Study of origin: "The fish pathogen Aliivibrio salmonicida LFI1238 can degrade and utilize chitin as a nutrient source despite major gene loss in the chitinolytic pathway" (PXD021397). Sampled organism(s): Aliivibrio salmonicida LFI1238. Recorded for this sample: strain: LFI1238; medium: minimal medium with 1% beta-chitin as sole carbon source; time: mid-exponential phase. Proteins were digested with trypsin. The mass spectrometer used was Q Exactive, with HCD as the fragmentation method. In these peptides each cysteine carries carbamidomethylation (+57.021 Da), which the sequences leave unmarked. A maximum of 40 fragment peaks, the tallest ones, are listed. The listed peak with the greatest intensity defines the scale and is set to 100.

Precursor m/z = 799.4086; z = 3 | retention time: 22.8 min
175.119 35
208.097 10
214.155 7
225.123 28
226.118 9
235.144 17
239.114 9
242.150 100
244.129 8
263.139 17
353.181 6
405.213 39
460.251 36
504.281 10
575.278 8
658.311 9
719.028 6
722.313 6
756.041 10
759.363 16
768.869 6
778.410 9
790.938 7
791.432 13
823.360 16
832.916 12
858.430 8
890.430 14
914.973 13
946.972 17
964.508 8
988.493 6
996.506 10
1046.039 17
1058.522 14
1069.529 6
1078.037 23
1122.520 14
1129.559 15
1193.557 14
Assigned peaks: y(1)+ at 175.12; y(4)+ at 460.25; y(5)+ at 575.28; y(6)+ at 722.31; y(7)+ at 823.36; y(10)+ at 1122.52; y(11)+ at 1193.56; y(14)++ at 768.87; y(15)++ at 832.92; y(16)++ at 890.43; y(17)++ at 946.97; y(18)++ at 996.51; y(19)++ at 1078.04; y(19)+++ at 719.03; b(2)+ at 242.15; b(3)+ at 405.21; b(4)+ at 504.28; y(6)-CH4SO+ at 658.31; y(7)-CH4SO+ at 759.36; y(10)-CH4SO+ at 1058.52; y(11)-CH4SO+ at 1129.56; y(16)-CH4SO++ at 858.43; y(17)-CH4SO++ at 914.97; y(18)-CH4SO++ at 964.51; y(19)-CH4SO++ at 1046.04; y(19)-NH3++ at 1069.53; b(2)-NH3+ at 225.12; a(2)+ at 214.16; internal YV-CO at 235.14; internal DK at 244.13; internal YV at 263.14
Likeliest peptide: LQYVIDKTEIAGNKTM(+15.99)DAVDR, probability 99%
Modifications: oxidation on M16 | Calculated mass: 2395.2053 Da | Error: -0.6 ppm | Intensity explained: 87% | Cleavages seen: 13 of 20 | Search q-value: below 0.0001 | Protein match: Protein phosphatase CheZ (cheZ, B6EJB8) | Protein positions: 76-96 | Neutral mass: 2395.204 Da